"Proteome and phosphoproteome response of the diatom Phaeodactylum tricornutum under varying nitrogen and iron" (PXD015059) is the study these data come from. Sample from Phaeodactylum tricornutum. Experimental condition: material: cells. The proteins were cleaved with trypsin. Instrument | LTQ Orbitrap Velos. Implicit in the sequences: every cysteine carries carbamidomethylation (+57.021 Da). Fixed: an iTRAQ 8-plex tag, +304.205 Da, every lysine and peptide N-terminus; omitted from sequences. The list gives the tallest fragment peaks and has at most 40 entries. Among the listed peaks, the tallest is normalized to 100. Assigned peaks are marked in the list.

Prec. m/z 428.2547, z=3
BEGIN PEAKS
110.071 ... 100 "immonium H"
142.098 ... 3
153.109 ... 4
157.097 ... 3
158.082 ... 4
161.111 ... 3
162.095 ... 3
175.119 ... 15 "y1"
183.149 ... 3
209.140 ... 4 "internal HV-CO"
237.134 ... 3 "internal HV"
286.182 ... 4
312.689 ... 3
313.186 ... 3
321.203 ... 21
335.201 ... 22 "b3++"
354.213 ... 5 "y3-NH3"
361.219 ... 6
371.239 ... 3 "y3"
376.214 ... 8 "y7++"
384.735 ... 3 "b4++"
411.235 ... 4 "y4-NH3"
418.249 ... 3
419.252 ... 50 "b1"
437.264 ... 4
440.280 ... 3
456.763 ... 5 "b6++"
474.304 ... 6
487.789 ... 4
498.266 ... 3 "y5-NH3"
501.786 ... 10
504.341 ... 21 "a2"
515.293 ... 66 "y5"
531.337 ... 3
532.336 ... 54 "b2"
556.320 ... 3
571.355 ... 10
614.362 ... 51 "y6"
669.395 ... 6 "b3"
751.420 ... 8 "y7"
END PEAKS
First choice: NLHVSGPVR [near certain]
PTMs: only the fixed ones | Formula: C49[13C]7H95N18[15N]O15 | Calculated monoisotopic mass: 1281.7460 Da | Precursor mass error: -2.9 ppm | Bond coverage: 6 of 8 | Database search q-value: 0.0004 | Protein: Small ribosomal subunit protein uS10 domain-containing protein (PTTT1_LOCUS33164, A0A8J9X5R5) | Position in protein: 49-57 | Taxon: Phaeodactylum tricornutum